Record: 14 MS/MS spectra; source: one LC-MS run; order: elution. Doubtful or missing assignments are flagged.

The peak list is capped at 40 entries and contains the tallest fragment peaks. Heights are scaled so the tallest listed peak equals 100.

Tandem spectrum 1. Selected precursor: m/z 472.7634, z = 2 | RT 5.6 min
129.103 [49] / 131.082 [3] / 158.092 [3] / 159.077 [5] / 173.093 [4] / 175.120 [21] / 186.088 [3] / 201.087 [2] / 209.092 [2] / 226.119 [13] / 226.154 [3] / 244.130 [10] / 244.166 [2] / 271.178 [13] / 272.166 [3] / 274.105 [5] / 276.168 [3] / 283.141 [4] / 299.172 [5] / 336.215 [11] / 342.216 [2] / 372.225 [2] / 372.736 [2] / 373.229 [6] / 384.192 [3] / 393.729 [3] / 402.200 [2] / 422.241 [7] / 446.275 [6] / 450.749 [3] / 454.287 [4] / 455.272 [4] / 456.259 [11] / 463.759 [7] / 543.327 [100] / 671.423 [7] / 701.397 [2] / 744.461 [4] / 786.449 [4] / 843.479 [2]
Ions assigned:
- 543.33: y5+
- 175.12: y1+
- 336.22: y6++
- 244.13: int DK
- 671.42: y6+
- 463.76: parent-H2O++
- 422.24: y8++
- 446.28: y4+
- 274.11: b3+
- 159.08: b2+
- 786.45: y7+
- 384.19: b4-H2O+
- 158.09: y1-NH3+
- 272.17: y5++
- 393.73: y7++
- 226.15: int KP
- 131.08: a2+
- 276.17: y2+
- 843.48: y8+
- 372.23: y3-NH3+
- 402.20: b4+
Best hit: TGDKPGITR
Estimated probability: 99%
Next best: none found
Theoretical neutral mass: 943.5087 Da; Source protein: Ribosome biogenesis GTPase A (DEACI_0885, A0A8S0XCP4); Residues: 147-155; Residues the ladder does not order: G6-I7

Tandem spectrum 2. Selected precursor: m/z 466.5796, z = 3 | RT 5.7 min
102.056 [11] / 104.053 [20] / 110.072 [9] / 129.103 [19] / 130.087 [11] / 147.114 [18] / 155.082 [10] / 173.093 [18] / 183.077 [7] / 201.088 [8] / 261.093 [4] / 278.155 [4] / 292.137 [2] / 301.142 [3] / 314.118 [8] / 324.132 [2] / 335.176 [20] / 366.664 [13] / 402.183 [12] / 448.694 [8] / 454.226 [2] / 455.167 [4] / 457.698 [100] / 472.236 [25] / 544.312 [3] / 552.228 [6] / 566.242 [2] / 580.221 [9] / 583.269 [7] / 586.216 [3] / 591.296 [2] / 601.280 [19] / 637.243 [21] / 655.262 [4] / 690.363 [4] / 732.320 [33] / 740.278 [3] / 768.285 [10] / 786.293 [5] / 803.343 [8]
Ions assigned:
- 129.10: y1-H2O+
- 147.11: y1+
- 130.09: y1-NH3+
- 110.07: immonium H
- 544.31: y5+
Best hit: KYHPDVNPGDKK
Estimated probability: 60%
Next best: none found
Likely also present: EAMEHGMK, charge 2, m/z 466.70; its peaks: b2+ 201.09, y2+ 278.16, y3+ 335.18, y4+ 472.24, y5+ 601.28, y6+ 732.32, b7+ 786.29

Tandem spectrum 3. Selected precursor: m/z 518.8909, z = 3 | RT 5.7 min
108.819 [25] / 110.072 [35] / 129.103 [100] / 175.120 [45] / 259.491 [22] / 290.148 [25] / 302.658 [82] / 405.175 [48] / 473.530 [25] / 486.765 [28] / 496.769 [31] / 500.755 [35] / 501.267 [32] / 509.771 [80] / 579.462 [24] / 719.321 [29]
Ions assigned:
- 302.66: y5++
- 405.18: y3+
- 175.12: y1+
- 290.15: y2+
Best hit: MNAKDEM[Oxidation]DAKDDR
Estimated probability: 55%
Next best: M[Oxidation]NAKDEMDAKDDR (confidence 35%)
Source protein: Methyl-viologen-reducing hydrogenase, delta subunit (DEACI_4126, A0A8S0VYR2); Residues: 1-13

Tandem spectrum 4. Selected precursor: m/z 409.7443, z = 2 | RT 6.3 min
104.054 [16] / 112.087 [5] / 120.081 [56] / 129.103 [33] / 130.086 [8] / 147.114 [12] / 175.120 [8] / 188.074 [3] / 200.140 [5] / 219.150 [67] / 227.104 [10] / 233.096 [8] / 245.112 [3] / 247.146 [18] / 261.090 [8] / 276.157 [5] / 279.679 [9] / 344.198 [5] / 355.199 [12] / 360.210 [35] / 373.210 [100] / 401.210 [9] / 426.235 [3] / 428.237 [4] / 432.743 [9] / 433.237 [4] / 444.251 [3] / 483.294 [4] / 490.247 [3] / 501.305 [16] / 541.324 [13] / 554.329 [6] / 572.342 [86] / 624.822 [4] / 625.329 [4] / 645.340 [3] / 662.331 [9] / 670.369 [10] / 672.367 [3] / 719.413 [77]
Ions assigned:
- 373.21: y3+
- 572.34: y5+
- 719.41: y6+
- 219.15: a2+
- 120.08: immonium F
- 360.21: y6++
- 129.10: y1-H2O+
- 247.15: b2+
- 501.31: y4+
- 355.20: y3-H2O+
- 147.11: y1+
- 227.10: int PE
- 130.09: y1-NH3+
- 554.33: y5-H2O+
- 200.14: int AK
- 276.16: y2+
- 483.29: y4-H2O+
- 426.24: int AKPE
Best hit: VFAKPEK
Estimated probability: 99%
Next best: none found
Theoretical neutral mass: 817.4698 Da; Source protein: Ferritin- like diiron domain protein (DEACI_0923, A0A8S0WWG6); Residues: 133-139; Residues the ladder does not order: none

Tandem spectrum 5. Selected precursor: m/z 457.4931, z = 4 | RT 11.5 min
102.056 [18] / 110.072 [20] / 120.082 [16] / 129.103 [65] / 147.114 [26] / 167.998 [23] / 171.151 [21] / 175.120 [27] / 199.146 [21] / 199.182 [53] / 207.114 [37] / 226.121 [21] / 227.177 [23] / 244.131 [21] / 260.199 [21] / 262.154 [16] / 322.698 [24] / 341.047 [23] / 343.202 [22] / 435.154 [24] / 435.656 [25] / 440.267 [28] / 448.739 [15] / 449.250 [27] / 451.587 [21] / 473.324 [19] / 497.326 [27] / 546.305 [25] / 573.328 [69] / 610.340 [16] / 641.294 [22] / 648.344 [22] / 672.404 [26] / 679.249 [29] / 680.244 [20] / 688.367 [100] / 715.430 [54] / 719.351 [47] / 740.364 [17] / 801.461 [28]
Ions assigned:
- 175.12: y1+
- 641.29: y5+
- 110.07: immonium H
- 102.06: immonium E
- 740.36: y6+
- 262.15: y2+
Best hit: LGEAPSHGKPIVTYDSR
Estimated probability: 90%
Next best: none found
Theoretical neutral mass: 1825.9323 Da; Source protein: Sporulation initiation inhibitor protein Soj (DEACI_0443, A0A8S0WL41); Residues: 219-235; Residues the ladder does not order: L1-I11, T13-D15

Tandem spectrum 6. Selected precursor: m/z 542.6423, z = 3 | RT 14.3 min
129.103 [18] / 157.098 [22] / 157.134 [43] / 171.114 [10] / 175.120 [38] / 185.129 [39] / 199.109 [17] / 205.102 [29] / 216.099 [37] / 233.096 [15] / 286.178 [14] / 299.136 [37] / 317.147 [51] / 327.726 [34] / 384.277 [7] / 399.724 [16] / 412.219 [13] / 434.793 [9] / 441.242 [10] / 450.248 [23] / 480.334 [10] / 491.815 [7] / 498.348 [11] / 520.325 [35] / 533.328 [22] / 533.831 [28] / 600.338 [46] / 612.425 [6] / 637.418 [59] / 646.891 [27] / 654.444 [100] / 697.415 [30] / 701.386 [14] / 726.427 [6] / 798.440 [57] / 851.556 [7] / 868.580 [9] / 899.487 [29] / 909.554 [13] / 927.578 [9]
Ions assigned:
- 697.42: y12++
- 205.10: a2+
- 646.89: y11++
- 129.10: y1-H2O+
- 233.10: b2+
- 726.43: y6+
Best hit: TMTPEVLKNISKHK
Estimated probability: 90%
Next best: none found
Theoretical neutral mass: 1624.8971 Da; Source protein: PRC-barrel domain protein (DEACI_1394, A0A8S0XBC6); Residues: 229-242; Residues the ladder does not order: T1-M2, P4-K8, N9-K14
Likely also present: TNTIPLIRR, charge 2, m/z 542.34; its peaks: y1+ 175.12, b2+ 216.10, b3+ 317.15, y5+ 654.44, y7+ 868.58, b8+ 909.55

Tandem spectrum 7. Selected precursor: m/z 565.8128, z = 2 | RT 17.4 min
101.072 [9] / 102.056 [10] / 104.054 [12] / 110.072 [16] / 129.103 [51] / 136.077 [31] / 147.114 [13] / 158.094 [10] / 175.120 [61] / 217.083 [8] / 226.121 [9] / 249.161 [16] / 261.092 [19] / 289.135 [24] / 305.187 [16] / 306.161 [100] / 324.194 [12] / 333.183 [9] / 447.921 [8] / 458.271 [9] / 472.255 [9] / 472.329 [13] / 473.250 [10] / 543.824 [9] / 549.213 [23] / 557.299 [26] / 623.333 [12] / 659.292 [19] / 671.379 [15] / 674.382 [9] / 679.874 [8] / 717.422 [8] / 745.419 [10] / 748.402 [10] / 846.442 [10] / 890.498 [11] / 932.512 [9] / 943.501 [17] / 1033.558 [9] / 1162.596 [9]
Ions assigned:
- 175.12: y1+
- 557.30: parent-NH3++
- 659.29: b6+
- 472.33: y4+
- 104.05: immonium M
- 846.44: y8+
- 158.09: y1-NH3+
- 101.07: immonium Q
Best hit: RQGMADLLAR
Estimated probability: 90%
Next best: none found
Theoretical neutral mass: 1129.6026 Da; Source protein: ATP-dependent helicase/deoxyribonuclease subunit B (DEACI_2475, A0A8S0XBZ3); Residues: 116-125; Residues the ladder does not order: R1-Q2, G3-D6, L7-A9

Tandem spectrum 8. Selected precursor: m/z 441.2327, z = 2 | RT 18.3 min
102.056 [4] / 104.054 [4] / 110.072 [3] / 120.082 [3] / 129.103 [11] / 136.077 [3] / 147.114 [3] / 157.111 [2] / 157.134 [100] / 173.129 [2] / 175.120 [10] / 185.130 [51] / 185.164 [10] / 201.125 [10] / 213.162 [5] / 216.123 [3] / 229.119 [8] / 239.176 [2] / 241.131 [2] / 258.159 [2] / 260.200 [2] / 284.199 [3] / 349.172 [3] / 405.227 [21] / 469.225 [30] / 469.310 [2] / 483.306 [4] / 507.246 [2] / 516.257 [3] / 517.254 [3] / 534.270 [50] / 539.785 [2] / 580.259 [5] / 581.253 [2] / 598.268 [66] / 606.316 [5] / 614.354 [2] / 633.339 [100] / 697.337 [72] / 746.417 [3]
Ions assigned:
- 157.13: a2+
- 633.34: y5-CH4SO+
- 697.34: y5+
- 598.27: y4+
- 185.13: b2+
- 534.27: y4-CH4SO+
- 469.23: y3+
- 405.23: y3-CH4SO+
- 201.13: int VE-CO
- 175.12: y1+
- 185.16: int LV-CO
- 229.12: int VE
- 213.16: int LV
- 580.26: y4-H2O+
- 102.06: immonium E
- 104.05: immonium M
- 120.08: immonium F
- 284.20: b3+
- 349.17: y5++
- 258.16: y2-CH4SO+
- 157.11: y1-H2O+
Best hit: ALVEFM[Oxidation]R
Estimated probability: 90%
Next best: none found
Theoretical neutral mass: 880.4477 Da; Source protein: Phosphoserine aminotransferase (serC, A0A8S0XUR1); Residues: 344-350; Residues the ladder does not order: A1-L2, F5-M6

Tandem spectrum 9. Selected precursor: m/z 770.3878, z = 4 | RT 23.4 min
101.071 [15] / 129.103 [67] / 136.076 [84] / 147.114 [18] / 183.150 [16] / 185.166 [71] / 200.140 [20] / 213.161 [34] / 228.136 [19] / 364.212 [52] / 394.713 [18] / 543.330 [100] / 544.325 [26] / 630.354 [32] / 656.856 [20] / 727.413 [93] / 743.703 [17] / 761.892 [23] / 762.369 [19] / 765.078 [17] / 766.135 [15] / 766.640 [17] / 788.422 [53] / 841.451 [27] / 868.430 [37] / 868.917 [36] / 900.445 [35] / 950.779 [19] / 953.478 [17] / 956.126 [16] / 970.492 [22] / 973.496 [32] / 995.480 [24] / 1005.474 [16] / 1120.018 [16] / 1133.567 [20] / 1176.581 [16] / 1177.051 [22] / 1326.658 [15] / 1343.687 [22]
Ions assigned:
- 543.33: y5+
- 727.41: y7+
- 136.08: immonium Y
- 185.17: a2+
- 129.10: y1-H2O+
- 364.21: y7++
- 868.43: b14++
- 213.16: b2+
- 973.50: b16++
- 630.35: y6+
- 841.45: y8+
- 995.48: b8+
- 970.49: y9+
- 1343.69: y12+
- 1133.57: y10+
- 147.11: y1+
- 953.48: y9-NH3+
- 1176.58: b19++
- 956.13: y24+++
- 766.14: parent-NH3++++
- 1326.66: y12-NH3+
- 101.07: immonium Q
Best hit: LVNDFKDYYASYKQPIYENPSPGNKK
Estimated probability: 90%
Next best: none found
Theoretical neutral mass: 3077.5135 Da; Source protein: Altronate hydrolase (DEACI_0489, A0A8S0WIC2); Residues: 328-353; Residues the ladder does not order: L1-V2, N3-Y8, Y9-Q14, P15-I16, P22-K25

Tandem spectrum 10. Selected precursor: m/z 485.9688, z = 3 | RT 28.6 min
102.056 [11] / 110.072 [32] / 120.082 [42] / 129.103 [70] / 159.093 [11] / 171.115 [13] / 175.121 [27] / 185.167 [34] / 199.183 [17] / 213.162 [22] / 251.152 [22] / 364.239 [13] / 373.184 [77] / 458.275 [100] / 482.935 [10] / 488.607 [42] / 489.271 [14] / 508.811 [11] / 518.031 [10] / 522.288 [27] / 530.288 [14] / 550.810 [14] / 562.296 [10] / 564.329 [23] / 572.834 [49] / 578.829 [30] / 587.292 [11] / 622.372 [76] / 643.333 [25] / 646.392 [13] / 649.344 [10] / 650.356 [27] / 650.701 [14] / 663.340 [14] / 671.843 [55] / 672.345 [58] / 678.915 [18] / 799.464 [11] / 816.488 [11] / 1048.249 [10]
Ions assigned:
- 622.37: y10++
- 572.83: y9++
- 120.08: immonium F
- 185.17: a2+
- 175.12: y1+
- 564.33: y9-NH3++
- 213.16: b2+
- 678.92: y11++
- 816.49: y6+
- 508.81: y8++
- 799.46: y6-NH3+
Best hit: VLVQSLPLFQRR
Estimated probability: 99%
Next best: none found
Theoretical neutral mass: 1454.8722 Da; Source protein: tetrahydrofolate synthase (DEACI_0067, A0A8S0Y1E5); Residues: 441-452; Residues the ladder does not order: S5-L6, P7-R11

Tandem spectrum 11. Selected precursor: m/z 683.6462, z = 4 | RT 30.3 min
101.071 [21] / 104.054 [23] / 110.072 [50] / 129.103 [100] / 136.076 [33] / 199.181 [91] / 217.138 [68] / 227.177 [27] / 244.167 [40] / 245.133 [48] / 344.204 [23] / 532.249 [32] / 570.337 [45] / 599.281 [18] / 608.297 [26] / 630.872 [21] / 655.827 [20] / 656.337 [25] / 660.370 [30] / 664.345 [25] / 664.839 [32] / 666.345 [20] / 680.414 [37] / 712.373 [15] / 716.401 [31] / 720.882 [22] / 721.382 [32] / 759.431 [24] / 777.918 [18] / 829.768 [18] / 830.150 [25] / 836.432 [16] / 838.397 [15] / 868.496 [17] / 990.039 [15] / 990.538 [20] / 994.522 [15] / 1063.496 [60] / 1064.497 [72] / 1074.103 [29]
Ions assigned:
- 217.14: a2+
- 245.13: b2+
- 570.34: y6+
- 680.41: y13++
- 136.08: immonium Y
- 716.40: y20+++
- 660.37: y18+++
- 1074.10: y20++
- 104.05: immonium M
- 344.20: b3+
- 630.87: y12++
- 990.54: y18++ M+1
- 777.92: b14-H2O++
- 990.04: y18++
Best hit: MLVLKPAPFM[Oxidation]DIVTKYGIKPGAVAR
Estimated probability: 90%
Next best: none found
Theoretical neutral mass: 2730.5329 Da; Source protein: Ferredoxin hydrogenase (DEACI_0833, A0A8S0WWC6); Residues: 352-376; Residues the ladder does not order: M1-L2, L4-K5, P6-A7, P8-I12, T14-K19, P20-R25

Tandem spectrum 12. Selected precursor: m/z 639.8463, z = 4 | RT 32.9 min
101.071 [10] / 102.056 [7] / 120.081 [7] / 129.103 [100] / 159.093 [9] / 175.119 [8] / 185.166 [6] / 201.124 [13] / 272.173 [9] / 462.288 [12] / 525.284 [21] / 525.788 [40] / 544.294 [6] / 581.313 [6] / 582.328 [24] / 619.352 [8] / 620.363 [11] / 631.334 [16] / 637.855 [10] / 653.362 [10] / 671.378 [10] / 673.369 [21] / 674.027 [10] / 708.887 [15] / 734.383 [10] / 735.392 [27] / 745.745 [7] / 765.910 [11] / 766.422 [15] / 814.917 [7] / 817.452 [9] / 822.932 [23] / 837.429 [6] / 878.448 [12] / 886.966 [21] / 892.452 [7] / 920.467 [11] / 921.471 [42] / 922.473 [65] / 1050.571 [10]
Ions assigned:
- 582.33: b5-H2O+
- 822.93: y15++
- 673.37: y12++
- 886.97: y16++
- 708.89: y13++
- 878.45: y16-NH3++
- 765.91: y14++
- 671.38: b6+
- 653.36: b6-H2O+
- 637.86: y11++
- 101.07: immonium Q
- 175.12: y1+
- 102.06: a1+
- 581.31: y10++
Best hit: EIKTQAIQNNAALLREAMASVER
Estimated probability: 90%
Next best: none found
Theoretical neutral mass: 2555.3490 Da; Source protein: Lactate utilization protein B (DEACI_1100, A0A8S0XVQ3); Residues: 59-81; Residues the ladder does not order: E1-A6, L14-E22

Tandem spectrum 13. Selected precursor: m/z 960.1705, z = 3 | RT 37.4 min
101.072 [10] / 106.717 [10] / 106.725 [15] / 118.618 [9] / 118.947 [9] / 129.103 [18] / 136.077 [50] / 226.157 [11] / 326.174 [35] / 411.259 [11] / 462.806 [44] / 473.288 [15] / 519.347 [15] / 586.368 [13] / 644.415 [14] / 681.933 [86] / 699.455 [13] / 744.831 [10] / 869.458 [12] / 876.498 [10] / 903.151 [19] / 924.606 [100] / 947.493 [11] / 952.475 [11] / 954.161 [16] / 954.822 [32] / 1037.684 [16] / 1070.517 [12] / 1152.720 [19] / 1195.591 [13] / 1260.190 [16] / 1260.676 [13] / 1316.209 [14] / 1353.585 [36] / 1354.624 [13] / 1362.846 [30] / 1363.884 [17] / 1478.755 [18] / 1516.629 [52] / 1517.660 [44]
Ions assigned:
- 924.61: y8+
- 681.93: y12++
- 1516.63: b14+
- 136.08: immonium Y
- 462.81: y8++
- 1353.59: b13+
- 326.17: int PLD
- 1362.85: y12+
- 1152.72: y10+
- 954.16: parent-H2O+++
- 1037.68: y9+
- 473.29: y4+
- 519.35: y9++
- 586.37: y5+
- 699.46: y6+
- 226.16: int PK
- 101.07: immonium Q
Best hit: TATSPYGRDESMGYPLDLPKLLAQVR
Estimated probability: 90%
Next best: none found
Theoretical neutral mass: 2877.4695 Da; Source protein: Ketoisovalerate oxidoreductase subunit VorA (DEACI_0622, A0A8S0XAK0); Residues: 142-167; Residues the ladder does not order: T1-G13, P15-L16, P19-K20, A23-R26

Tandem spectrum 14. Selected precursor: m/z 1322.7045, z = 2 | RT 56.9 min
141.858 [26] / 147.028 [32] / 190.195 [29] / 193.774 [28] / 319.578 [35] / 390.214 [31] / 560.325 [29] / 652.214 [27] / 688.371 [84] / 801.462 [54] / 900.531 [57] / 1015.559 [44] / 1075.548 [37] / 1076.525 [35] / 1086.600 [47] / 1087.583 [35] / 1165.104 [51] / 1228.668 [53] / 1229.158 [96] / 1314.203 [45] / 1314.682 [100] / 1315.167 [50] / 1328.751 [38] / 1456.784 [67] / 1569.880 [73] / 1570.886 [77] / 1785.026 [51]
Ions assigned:
- 688.37: y8+
- 1570.89: y16+ M+1
- 1569.88: y16+
- 1456.78: y15+
- 900.53: y10+
- 801.46: y9+
- 1228.67: y24++
- 1086.60: y12+
- 1015.56: y11+
- 1087.58: y21++
- 390.21: y4+
Best hit: GMKGPENFTILEQLADVIGAAVGASR
Estimated probability: 90%
Next best: none found
Theoretical neutral mass: 2643.3690 Da; Source protein: Electron transfer flavoprotein subunit alpha (DEACI_0460, A0A8S0WVS4); Residues: 217-242; Residues the ladder does not order: G1-M2, K3-P5, E6-I10, E12-L14, G19-V22, G23-R26

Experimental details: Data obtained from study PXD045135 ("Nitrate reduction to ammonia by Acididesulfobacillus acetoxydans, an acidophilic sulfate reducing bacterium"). Sample species: Acididesulfobacillus acetoxydans. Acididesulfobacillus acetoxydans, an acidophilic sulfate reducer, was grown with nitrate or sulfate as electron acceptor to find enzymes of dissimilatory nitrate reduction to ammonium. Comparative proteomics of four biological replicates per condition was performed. Recorded for this sample: strain: DSM 29876; material: cells; medium: anoxic basal medium with glycerol and yeast extract; time: mid-exponential phase; treatment: sulfate as electron acceptor (20 mM sulfate). enzyme=trypsin. Instrument: Orbitrap Exploris 480, HCD.